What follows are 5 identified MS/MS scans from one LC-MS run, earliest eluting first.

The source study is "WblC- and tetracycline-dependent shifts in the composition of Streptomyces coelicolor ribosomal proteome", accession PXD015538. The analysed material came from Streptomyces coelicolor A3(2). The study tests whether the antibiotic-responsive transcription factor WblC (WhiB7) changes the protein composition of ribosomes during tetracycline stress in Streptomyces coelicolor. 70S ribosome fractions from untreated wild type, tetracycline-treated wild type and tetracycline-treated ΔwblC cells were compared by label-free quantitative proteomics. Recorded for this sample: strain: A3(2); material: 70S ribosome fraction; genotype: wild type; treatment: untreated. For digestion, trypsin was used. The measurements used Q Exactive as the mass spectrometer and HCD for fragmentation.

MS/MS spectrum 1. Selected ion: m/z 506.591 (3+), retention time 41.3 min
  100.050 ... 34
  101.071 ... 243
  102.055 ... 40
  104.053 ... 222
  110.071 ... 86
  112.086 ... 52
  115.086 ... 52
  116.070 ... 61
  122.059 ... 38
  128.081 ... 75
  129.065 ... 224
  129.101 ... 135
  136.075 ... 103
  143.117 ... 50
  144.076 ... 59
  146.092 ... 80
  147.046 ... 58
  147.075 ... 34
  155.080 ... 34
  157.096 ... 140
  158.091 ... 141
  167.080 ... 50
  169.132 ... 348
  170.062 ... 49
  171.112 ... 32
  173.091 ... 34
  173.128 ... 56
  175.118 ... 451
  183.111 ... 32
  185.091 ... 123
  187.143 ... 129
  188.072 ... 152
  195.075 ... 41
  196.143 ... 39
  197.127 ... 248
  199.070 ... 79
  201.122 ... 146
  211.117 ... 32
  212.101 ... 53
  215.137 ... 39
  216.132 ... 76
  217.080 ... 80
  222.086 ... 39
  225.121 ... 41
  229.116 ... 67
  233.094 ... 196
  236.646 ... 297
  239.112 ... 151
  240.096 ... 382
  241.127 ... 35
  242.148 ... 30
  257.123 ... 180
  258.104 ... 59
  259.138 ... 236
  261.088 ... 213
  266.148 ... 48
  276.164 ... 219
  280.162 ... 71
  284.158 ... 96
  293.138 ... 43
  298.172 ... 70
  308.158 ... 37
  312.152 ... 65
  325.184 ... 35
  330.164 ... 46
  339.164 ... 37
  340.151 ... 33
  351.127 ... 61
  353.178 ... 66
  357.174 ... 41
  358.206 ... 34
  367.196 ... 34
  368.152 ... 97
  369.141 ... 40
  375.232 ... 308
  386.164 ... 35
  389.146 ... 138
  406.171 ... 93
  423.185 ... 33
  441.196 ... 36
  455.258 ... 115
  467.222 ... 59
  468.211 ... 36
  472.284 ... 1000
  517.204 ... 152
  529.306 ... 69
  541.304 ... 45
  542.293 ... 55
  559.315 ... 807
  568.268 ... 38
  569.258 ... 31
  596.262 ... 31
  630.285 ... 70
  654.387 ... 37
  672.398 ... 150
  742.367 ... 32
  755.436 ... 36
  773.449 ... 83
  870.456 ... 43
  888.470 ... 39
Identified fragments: 101.071: imm Q | 102.055: imm E | 104.053: imm M | 112.086: imm R-NH3 | 157.096: int SP-CO | 158.091: y1-NH3 | 167.080: int SP-H2O | 169.132: int PV-CO | 173.128: int LS-CO | 175.118: y1 | 183.111: int LS-H2O | 185.091: int SP | 187.143: int TL-CO | 197.127: int PV | 199.070: int DT-H2O | 201.122: int LS | 215.137: int TL | 217.080: int DT | 229.116: int LD | 233.094: a2 | 236.646: y4++ | 242.148: int QL | 257.123: int QQ | 259.138: y2-NH3 | 261.088: b2 | 266.148: int SPV-H2O | 276.164: y2 | 280.162: y5++ | 284.158: int SPV | 298.172: int LSP | 312.152: int LDT-H2O | 330.164: int LDT | 357.174: int QLD | 358.206: y3-NH3 | 368.152: int EQQ-H2O | 375.232: y3 | 386.164: int EQQ | 389.146: b3 | 455.258: y4-NH3 | 472.284: y4 | 517.204: b4 | 541.304: y5-H2O | 542.293: y5-NH3 | 559.315: y5 | 630.285: b5 | 654.387: y6-H2O | 672.398: y6 | 755.436: y7-H2O | 773.449: y7 | 870.456: y8-H2O | 888.470: y8
Proposed peptide: MEQQLDTLSPVTR
Reliability: 99%

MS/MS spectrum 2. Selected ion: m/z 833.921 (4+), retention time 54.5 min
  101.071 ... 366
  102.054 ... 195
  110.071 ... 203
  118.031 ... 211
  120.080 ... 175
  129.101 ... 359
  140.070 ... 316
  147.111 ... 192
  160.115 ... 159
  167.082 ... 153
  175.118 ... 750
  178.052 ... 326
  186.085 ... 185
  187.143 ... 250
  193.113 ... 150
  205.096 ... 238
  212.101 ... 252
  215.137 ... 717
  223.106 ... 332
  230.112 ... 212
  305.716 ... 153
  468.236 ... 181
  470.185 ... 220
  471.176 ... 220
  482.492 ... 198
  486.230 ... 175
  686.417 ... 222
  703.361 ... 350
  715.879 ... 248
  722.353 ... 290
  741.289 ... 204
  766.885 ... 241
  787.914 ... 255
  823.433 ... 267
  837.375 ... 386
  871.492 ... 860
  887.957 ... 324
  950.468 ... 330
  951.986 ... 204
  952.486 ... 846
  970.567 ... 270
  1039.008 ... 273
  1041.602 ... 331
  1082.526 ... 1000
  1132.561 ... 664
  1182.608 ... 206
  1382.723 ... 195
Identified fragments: 101.071: a1 | 102.054: imm E | 175.118: y1 | 212.101: b2-H2O | 230.112: b2 | 470.185: b4-H2O | 471.176: b4-NH3 | 686.417: y5 | 766.885: y12++ | 823.433: y13++ | 951.986: y15++ | 1039.008: y17++ | 1082.526: y18++
Proposed peptide: QTEELNKQVVSSSEQLQSC[Carbamidomethyl]QTEIIELRR
Reliability: 90%

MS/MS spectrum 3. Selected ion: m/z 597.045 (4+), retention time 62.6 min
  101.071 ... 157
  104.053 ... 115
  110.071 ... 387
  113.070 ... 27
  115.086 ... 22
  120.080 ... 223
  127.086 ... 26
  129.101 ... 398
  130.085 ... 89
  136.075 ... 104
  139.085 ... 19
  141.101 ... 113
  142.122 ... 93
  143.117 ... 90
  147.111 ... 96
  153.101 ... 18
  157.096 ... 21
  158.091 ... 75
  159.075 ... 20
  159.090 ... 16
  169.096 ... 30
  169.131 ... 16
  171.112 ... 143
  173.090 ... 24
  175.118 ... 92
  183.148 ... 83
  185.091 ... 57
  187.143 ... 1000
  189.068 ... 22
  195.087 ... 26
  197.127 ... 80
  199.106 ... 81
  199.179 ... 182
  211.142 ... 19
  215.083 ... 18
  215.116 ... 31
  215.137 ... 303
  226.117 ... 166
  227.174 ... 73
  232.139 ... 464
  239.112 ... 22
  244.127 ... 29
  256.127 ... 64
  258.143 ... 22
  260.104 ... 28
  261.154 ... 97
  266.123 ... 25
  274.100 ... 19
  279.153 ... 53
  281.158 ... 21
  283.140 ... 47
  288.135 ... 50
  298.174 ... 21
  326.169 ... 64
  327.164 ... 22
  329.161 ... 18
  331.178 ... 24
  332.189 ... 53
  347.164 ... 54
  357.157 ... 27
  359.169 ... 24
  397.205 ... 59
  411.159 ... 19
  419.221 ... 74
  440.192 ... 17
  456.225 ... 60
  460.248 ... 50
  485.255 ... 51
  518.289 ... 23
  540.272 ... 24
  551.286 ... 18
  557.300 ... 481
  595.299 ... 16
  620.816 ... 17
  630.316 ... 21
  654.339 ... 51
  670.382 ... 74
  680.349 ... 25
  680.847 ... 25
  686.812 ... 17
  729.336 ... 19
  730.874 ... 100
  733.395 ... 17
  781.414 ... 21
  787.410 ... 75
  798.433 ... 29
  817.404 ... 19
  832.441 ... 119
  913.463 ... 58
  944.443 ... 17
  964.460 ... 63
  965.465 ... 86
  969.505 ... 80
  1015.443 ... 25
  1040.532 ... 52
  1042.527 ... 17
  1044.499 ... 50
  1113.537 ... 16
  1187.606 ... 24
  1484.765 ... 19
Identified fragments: 101.071: imm Q | 104.053: imm M | 110.071: imm H | 120.080: imm F | 158.091: y1-NH3 | 171.112: a2 | 175.118: y1 | 199.106: b2 | 215.116: y2-NH3 | 226.117: int PAG | 232.139: y2 | 260.104: int AGM | 274.100: int TGD | 279.153: y5++ | 288.135: int GMV | 326.169: int PLD | 327.164: b4 | 347.164: y3 | 357.157: int PAGM | 359.169: int AGMV | 397.205: b8++ | 411.159: int HTGD | 440.192: b5-H2O | 456.225: int PAGMV | 460.248: y4 | 540.272: y5-NH3 | 557.300: y5 | 670.382: y6 | 781.414: y7-NH3 | 798.433: y7 | 913.463: y8 | 1044.499: y9
Proposed peptide: TPAGMVVHTGDFKMDQLPLDGR
Reliability: 99%
Another precursor seems to contribute: TLITTAFAHGASVVSANK/3 at m/z 596.66, with 147.111: y1 | 215.137: b2 | 261.154: y2 | 332.189: y3 | 419.221: y4 | 518.289: y5 | 832.441: y9 | 969.505: y10 | 1187.606: y12

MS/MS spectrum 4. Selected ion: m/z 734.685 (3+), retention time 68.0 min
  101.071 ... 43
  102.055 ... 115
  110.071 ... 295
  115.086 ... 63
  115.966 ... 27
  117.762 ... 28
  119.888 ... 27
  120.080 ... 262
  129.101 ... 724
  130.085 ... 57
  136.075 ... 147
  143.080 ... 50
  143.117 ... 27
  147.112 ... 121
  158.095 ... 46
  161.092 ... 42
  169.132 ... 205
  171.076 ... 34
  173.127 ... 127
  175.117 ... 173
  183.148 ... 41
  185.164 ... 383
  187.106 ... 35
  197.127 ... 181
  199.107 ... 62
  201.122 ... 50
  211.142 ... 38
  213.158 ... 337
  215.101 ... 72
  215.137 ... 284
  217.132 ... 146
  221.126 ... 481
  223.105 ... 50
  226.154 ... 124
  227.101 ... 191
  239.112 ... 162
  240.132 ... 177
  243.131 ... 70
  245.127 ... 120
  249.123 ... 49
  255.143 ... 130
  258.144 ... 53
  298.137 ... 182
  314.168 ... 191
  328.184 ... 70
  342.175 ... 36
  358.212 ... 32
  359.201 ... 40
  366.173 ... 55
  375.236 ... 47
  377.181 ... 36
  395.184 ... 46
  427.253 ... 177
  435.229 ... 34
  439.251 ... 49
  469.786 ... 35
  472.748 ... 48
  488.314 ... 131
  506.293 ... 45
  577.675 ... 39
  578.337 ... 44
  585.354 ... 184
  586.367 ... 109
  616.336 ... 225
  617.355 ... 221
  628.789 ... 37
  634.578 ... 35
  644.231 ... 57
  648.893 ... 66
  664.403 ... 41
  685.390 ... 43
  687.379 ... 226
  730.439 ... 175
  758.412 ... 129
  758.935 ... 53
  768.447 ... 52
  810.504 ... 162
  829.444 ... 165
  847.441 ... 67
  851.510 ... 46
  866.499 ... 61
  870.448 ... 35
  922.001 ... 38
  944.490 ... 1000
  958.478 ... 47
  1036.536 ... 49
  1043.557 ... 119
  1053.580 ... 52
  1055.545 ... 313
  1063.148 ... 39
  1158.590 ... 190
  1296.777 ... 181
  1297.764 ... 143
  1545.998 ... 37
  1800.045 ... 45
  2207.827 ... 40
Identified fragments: 101.071: imm Q | 102.055: imm E | 120.080: imm F | 136.075: imm Y | 158.095: y1-NH3 | 175.117: y1 | 223.105: a2 | 255.143: y2-NH3 | 342.175: y3-NH3 | 359.201: y3 | 616.336: y6 | 644.231: b5-H2O | 687.379: y7 | 758.412: y8 | 829.444: y9 | 958.478: y10 | 1055.545: y11
Proposed peptide: SYM[Oxidation]TYQPFLPEAAAGSISPR
Reliability: 90%

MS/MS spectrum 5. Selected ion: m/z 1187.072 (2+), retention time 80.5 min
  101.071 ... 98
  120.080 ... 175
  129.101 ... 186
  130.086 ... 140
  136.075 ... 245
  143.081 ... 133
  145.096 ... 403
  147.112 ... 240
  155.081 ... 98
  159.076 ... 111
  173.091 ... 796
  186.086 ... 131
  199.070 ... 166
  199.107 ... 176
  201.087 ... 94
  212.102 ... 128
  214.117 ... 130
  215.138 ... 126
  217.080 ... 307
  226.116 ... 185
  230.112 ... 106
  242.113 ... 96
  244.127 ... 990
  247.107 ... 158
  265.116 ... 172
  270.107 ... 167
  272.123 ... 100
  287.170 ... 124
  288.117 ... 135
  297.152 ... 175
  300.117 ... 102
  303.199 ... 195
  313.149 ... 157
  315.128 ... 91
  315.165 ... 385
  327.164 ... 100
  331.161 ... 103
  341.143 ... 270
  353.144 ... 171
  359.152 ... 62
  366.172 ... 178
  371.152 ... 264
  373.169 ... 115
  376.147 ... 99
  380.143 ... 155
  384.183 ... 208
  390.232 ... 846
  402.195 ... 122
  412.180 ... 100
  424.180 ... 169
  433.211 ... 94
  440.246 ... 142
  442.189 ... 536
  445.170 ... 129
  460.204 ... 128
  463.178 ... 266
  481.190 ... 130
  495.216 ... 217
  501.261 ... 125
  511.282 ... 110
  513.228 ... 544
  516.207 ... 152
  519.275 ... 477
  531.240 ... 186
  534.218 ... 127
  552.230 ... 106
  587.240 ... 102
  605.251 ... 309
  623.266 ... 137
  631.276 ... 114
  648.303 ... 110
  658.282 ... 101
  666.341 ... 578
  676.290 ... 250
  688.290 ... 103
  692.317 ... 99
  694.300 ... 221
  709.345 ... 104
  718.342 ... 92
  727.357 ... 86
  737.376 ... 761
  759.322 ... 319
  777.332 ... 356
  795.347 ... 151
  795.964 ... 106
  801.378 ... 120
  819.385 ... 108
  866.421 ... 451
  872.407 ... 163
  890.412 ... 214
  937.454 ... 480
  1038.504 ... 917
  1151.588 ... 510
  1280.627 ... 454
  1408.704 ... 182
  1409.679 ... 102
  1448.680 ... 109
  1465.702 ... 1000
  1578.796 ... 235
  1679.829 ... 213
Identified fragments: 101.071: imm Q | 120.080: imm F | 129.101: y1-H2O | 130.086: y1-NH3 | 136.075: imm Y | 143.081: int AA | 145.096: a2 | 147.112: y1 | 155.081: b2-H2O | 159.076: int AS | 173.091: b2 | 186.086: int GQ | 199.070: int SE-H2O | 201.087: int AE | 212.102: int AAS-H2O | 214.117: int AAA | 215.138: int TL | 217.080: int SE | 226.116: b3-H2O | 230.112: int AAS | 244.127: b3 | 247.107: int YT-H2O | 265.116: int YT | 270.107: int ASE-H2O | 272.123: int AEA | 287.170: a4 | 288.117: int ASE | 297.152: b4-H2O | 303.199: y3 | 315.128: int GQE | 315.165: b4 | 359.152: int AASE | 373.169: int TAEA | 380.143: int SEY | 384.183: b5-H2O | 390.232: y4 | 402.195: b5 | 481.190: int SEYT | 501.261: y5-H2O | 513.228: b6-H2O | 519.275: y5 | 531.240: b6 | 666.341: y6 | 676.290: b7-H2O | 694.300: b7 | 737.376: y7 | 777.332: b8-H2O | 795.347: b8 | 866.421: y8 | 890.412: b9-H2O | 937.454: y9 | 1038.504: y10 | 1151.588: y11 | 1280.627: y12 | 1448.680: y14-NH3 | 1465.702: y14 | 1578.796: y15 | 1679.829: y16
Proposed peptide: TAAASEYTLGQEITAEAFESGVK
Reliability: 99%